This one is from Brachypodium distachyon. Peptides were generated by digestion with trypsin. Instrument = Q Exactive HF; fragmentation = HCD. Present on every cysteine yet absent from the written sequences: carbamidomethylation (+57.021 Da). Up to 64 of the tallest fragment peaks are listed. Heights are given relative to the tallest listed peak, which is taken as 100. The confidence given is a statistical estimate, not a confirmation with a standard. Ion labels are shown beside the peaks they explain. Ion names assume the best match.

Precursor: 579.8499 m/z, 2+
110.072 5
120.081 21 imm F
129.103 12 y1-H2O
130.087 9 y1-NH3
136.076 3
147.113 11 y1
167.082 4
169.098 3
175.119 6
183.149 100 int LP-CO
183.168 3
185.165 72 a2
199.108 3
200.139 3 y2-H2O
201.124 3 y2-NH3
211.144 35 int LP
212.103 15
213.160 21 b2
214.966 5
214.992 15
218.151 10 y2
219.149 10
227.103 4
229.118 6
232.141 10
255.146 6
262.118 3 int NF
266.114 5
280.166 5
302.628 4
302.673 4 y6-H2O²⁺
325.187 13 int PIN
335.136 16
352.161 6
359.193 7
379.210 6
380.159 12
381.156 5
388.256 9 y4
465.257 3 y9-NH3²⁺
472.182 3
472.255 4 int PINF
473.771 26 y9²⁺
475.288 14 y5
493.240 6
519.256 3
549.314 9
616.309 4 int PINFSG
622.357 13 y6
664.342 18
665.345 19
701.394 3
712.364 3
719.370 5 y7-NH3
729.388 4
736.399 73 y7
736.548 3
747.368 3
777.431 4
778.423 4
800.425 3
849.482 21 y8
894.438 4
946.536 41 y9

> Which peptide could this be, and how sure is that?
VLPINFSGLAK
Chance of being right: 0.99

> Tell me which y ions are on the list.
y1, y2, y4, y5, y6, y7, y8 and y9.

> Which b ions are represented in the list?
b2.

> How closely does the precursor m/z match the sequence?
Calculated m/z: 579.8477; error: +3.8 ppm.